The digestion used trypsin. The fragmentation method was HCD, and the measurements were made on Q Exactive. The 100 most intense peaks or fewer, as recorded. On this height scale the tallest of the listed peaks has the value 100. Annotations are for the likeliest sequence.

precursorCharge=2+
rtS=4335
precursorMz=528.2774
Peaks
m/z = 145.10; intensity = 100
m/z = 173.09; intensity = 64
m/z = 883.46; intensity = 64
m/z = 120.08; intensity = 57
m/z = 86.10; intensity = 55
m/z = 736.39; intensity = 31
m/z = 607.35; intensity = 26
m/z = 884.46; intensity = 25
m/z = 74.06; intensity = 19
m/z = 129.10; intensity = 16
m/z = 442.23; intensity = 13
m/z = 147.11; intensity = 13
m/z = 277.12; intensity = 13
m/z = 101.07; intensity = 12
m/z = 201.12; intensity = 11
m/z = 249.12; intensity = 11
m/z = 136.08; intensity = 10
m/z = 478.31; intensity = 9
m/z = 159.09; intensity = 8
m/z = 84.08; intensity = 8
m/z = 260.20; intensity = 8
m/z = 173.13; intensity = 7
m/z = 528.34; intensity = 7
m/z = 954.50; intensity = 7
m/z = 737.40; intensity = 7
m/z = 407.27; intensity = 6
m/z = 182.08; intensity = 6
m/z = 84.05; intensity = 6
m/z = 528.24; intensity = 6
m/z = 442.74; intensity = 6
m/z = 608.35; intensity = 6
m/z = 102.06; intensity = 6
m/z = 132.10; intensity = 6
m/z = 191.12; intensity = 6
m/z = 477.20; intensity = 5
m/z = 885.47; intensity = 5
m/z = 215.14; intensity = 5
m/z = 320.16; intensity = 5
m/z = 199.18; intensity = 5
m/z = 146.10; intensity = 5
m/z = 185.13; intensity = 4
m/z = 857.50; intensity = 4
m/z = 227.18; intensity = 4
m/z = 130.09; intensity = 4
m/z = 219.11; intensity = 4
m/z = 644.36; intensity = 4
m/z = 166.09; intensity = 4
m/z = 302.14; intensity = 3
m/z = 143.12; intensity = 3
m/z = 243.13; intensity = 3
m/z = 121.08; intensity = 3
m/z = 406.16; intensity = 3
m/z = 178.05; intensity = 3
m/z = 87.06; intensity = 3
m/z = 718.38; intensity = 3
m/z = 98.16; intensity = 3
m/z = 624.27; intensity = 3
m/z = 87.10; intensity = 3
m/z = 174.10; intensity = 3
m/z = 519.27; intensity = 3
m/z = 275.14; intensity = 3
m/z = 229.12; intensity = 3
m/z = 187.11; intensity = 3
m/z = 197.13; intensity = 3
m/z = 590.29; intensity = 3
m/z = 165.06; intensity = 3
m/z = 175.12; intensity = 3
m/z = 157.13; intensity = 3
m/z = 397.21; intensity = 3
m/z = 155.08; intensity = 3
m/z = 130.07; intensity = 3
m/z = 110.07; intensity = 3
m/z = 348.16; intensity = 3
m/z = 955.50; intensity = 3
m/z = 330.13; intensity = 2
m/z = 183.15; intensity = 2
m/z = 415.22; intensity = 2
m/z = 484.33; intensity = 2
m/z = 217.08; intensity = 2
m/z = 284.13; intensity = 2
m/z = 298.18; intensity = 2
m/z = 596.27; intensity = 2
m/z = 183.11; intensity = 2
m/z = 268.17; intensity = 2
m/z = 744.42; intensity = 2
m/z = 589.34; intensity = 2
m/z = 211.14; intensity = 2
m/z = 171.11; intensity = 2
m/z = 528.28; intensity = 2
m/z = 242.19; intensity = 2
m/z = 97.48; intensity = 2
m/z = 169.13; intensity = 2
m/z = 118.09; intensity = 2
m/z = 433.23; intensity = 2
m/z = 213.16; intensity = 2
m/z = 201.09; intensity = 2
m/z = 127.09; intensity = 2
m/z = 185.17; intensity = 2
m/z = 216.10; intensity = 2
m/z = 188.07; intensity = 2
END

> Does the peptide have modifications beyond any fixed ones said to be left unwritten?
No, there is none to report.

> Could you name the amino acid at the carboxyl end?
Lysine, i.e. K.

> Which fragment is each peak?
| m/z | ion |
|---|---|
| 147.11 | y1 +K |
| 260.20 | y2 +L |
| 407.27 | y3 +F |
| 478.31 | y4 +A |
| 607.35 | y5 +E |
| 736.39 | y6 +E |
| 883.46 | y7 +F |
| 442.23 | y7^2+ |
| 954.50 | y8 +A |
| 173.09 | b2 +TA |
| 320.16 | b3 +F |
| 129.10 | y1-H2O |
| 130.09 | y1-NH3 |
| 242.19 | y2-H2O |
| 589.34 | y5-H2O |
| 718.38 | y6-H2O |
| 433.23 | y7-H2O^2+ |
| 155.08 | b2-H2O |
| 74.06 | a1 |
| 145.10 | a2 |
| 519.27 | parent-H2O^2+ |
| 191.12 | internal AF-CO |
| 201.09 | internal EA |
| 219.11 | internal AF |
| 249.12 | internal FE-CO |
| 277.12 | internal FE |
| 330.13 | internal EEA |
| 348.16 | internal AFE |
| 406.16 | internal FEE |
| 477.20 | internal AFEE |
| 84.05 | immonium E-H2O |
| 84.08 | immonium K-NH3 |
| 86.10 | immonium L/I |
| 102.06 | immonium E |
| 120.08 | immonium F |
| 87.10 | immonium L/I isotope |
| 121.08 | immonium F isotope |
| 146.10 | a2 isotope |
| 174.10 | b2 isotope |
| 442.74 | y7^2+ isotope |
| 608.35 | y5 isotope |
| 737.40 | y6 isotope |
| 884.46 | y7 isotope |
| 885.47 | y7 2nd isotope |
| 955.50 | y8 isotope |

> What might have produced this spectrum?
TAFEEAFLK - confident